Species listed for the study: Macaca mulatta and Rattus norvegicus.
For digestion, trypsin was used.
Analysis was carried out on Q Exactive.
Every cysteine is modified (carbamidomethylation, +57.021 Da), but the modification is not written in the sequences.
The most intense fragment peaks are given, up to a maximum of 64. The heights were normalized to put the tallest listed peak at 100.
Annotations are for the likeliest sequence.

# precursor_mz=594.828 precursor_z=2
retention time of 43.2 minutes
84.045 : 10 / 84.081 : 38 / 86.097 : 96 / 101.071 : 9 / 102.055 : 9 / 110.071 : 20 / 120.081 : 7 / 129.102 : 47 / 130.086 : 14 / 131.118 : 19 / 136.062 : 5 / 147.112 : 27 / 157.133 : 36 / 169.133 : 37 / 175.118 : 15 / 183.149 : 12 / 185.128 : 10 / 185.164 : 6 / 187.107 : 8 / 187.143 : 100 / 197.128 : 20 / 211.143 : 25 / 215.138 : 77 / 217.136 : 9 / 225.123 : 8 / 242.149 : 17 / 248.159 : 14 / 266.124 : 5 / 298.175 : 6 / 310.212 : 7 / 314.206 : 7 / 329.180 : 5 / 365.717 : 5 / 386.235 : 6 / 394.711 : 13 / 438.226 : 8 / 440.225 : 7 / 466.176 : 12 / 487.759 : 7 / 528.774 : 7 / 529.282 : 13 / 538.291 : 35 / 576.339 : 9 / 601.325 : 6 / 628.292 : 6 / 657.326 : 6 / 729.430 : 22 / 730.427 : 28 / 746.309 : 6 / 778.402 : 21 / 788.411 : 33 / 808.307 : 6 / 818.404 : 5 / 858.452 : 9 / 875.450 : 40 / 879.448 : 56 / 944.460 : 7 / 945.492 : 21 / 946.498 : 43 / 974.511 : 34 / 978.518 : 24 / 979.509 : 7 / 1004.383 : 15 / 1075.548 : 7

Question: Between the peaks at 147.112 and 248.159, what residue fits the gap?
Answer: The interval measures 101.047 and matches threonine (T), residue mass 101.048.

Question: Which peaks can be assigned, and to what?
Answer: 147.112 -> y1; 248.159 -> y2; 576.339 -> y5; 788.411 -> y7; 394.711 -> y7++; 875.450 -> y8; 438.226 -> y8++; 974.511 -> y9; 487.759 -> y9++; 215.138 -> b2; 314.206 -> b3; 129.102 -> y1-H2O; 130.086 -> y1-NH3; 197.128 -> b2-H2O; 187.143 -> a2; 329.180 -> internal-KAE; 84.045 -> imm. E-H2O; 84.081 -> imm. K-NH3; 86.097 -> imm. L/I; 102.055 -> imm. E

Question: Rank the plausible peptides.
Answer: TLVSPN(deam)KAETK
Posterior probability: 95%
Close rivals: none in contention